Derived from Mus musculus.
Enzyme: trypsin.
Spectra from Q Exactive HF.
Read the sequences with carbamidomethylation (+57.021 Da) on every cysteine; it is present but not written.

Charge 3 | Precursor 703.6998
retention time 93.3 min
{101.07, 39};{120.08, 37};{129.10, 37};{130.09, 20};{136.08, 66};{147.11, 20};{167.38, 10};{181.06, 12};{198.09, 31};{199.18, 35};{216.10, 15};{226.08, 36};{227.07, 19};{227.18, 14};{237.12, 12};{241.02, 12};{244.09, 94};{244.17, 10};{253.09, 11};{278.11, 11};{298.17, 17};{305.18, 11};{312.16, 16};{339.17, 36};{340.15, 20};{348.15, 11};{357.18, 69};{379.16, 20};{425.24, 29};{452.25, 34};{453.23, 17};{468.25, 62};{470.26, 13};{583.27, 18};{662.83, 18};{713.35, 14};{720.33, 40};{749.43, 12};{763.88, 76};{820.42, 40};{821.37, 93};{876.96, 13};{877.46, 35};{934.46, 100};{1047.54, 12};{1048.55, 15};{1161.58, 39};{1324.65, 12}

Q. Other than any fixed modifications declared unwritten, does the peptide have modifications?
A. No, there is none to report.

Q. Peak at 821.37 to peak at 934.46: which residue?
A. Spacing 113.09 -> leucine or isoleucine (L/I), residue mass 113.08.

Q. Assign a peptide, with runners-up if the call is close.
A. QDIILTTYNILTHDYGTK (99%)

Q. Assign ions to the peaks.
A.
m/z 147.11: y1 +K
m/z 305.18: y3 +GT
m/z 468.25: y4 +Y
m/z 583.27: y5 +D
m/z 720.33: y6 +H
m/z 821.37: y7 +T
m/z 934.46: y8 +L
m/z 1047.54: y9 +I
m/z 1161.58: y10 +N
m/z 1324.65: y11 +Y
m/z 662.83: y11^2+
m/z 713.35: y12^2+ +T
m/z 763.88: y13^2+ +T
m/z 820.42: y14^2+ +L
m/z 876.96: y15^2+ +I
m/z 244.09: b2 +QD
m/z 357.18: b3 +I
m/z 470.26: b4 +I
m/z 129.10: y1-H2O
m/z 130.09: y1-NH3
m/z 226.08: b2-H2O
m/z 227.07: b2-NH3
m/z 339.17: b3-H2O
m/z 340.15: b3-NH3
m/z 452.25: b4-H2O
m/z 453.23: b4-NH3
m/z 101.07: a1
m/z 216.10: a2
m/z 199.18: int. II-CO
m/z 227.18: int. II
m/z 253.09: int. HD
m/z 278.11: int. YN
m/z 379.16: int. TYN
m/z 136.08: imm Y
m/z 1048.55: y9 13C